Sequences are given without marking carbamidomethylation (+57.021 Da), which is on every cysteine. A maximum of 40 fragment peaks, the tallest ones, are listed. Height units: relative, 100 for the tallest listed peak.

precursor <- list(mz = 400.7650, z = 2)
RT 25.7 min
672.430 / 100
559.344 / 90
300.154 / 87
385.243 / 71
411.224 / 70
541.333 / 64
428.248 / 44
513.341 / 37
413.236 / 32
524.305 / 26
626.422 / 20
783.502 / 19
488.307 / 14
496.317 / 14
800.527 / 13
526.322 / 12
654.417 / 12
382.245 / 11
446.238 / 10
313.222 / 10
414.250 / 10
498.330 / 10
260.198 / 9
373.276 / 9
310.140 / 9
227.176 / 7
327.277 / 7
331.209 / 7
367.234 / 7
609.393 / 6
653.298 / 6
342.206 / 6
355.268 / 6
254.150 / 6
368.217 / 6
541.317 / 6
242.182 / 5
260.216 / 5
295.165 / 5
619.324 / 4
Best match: KLADILK
Probability: 0.50
Runners-up: KIADILK - 0.50
Mass alone cannot separate the I and L versions.
Fragment assignments, taking the likeliest candidate: 227.176 (internal-IL); 242.182 (b2); 260.198 (y2); 300.154 (internal-LAD); 313.222 (b3); 355.268 (y3-H2O); 373.276 (y3); 411.224 (b4-NH3); 413.236 (internal-LADI); 428.248 (b4); 488.307 (y4); 513.341 (a5); 524.305 (b5-NH3); 541.333 (b5); 559.344 (y5); 626.422 (a6); 654.417 (b6); 672.430 (y6); 800.527 (parent)

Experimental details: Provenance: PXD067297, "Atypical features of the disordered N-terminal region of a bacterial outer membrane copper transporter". The sample material stems from Caulobacter vibrioides NA1000. Experimental condition: strain: NA1000; medium: PYE. Digestion enzyme: trypsin. Spectrometer: timsTOF Pro.